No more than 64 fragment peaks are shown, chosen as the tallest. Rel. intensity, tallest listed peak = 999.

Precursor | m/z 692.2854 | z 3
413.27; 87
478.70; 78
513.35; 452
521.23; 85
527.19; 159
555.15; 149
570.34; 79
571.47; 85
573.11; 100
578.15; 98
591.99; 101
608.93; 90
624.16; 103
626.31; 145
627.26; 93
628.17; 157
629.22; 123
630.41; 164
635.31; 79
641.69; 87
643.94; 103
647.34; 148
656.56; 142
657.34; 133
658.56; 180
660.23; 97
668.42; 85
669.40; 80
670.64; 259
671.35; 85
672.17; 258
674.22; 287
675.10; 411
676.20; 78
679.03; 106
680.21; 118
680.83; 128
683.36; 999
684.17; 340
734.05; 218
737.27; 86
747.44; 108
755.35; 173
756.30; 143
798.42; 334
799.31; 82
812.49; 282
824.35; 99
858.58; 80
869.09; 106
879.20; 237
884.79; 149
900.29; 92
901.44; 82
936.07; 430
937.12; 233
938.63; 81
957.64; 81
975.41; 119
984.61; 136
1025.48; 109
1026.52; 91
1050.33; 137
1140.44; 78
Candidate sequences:
1. GFN(deam)C(cam)ESKPEPEETC(cam)FDK - fairly high, 95%
Formula: C87H127N21O34S2; Precursor mass error: +2.3 ppm; Bonds covered: 5 of 16; Protein's organism: Mus musculus
Labelled peaks:
y8²⁺ 513.35
y15²⁺ 936.07
y13²⁺ 798.42
y12²⁺ 734.05
y10²⁺ 626.31
b9 1050.33
y8 1025.48
b7 824.35

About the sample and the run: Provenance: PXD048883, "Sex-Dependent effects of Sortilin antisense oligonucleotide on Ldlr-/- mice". Sample origin: Mus musculus. Sample conditions: material: aortic arch; genotype: Ldlr knockout; medium: high-fat diet; time: 15 weeks of treatment; treatment: control antisense oligonucleotide (ASO-CT). enzyme=trypsin. Run on Orbitrap Fusion Lumos, fragmented with CID. The fragment scans are low resolution (about ±0.5 m/z).